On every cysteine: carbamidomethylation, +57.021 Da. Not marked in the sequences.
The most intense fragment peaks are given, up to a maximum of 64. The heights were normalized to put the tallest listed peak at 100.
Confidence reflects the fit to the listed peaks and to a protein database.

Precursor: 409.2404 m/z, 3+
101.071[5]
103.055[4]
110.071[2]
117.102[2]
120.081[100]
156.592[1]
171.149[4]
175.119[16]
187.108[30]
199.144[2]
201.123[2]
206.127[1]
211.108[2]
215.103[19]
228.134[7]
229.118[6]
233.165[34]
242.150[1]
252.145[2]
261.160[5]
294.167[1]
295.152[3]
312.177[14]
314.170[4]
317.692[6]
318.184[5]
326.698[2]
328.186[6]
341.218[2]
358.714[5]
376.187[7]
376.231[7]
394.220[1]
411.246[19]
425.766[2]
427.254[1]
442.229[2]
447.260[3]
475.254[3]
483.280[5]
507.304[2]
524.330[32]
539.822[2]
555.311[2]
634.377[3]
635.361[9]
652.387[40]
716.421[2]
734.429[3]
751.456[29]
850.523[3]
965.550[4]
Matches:
- FLDVVQLVHR (99%)
PTMs: none; Error: +1.2 ppm; Matched intensity: 94%; Protein match: A-kinase anchor protein SPHKAP (SPHKAP, Q2M3C7); Protein's organism: Homo sapiens; Measured neutral mass: 1224.699 Da; Order not shown by the fragments: none
Fragment annotation:
m/z 175.119: y1
m/z 312.177: y2
m/z 156.592: y2++
m/z 411.246: y3
m/z 206.127: y3++
m/z 524.330: y4
m/z 652.387: y5
m/z 326.698: y5++
m/z 751.456: y6
m/z 376.231: y6++
m/z 850.523: y7
m/z 425.766: y7++
m/z 965.550: y8
m/z 483.280: y8++
m/z 539.822: y9++
m/z 261.160: b2
m/z 376.187: b3
m/z 475.254: b4
m/z 294.167: y2-H2O
m/z 295.152: y2-NH3
m/z 394.220: y3-NH3
m/z 507.304: y4-NH3
m/z 635.361: y5-NH3
m/z 318.184: y5-NH3++
m/z 734.429: y6-NH3
m/z 233.165: a2
m/z 447.260: a4
m/z 171.149: internal VV-CO
m/z 187.108: internal DV-CO
m/z 199.144: internal VV
m/z 201.123: internal LD-CO
m/z 215.103: internal DV
m/z 228.134: internal VQ
m/z 229.118: internal LD
m/z 242.150: internal QL
m/z 314.170: internal DVV
m/z 328.186: internal LDV
m/z 341.218: internal VQL
m/z 427.254: internal LDVV
m/z 442.229: internal DVVQ
m/z 101.071: immonium Q
m/z 110.071: immonium H
m/z 120.081: immonium F

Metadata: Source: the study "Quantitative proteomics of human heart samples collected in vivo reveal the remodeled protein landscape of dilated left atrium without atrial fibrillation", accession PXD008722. The sample derives from Homo sapiens. Recorded for this sample: material: right atrium biopsy; clinical group: mitral valve regurgitation; fraction: 6. Peptides were produced with trypsin as the protease. Recorded with HCD fragmentation (instrument: Q Exactive).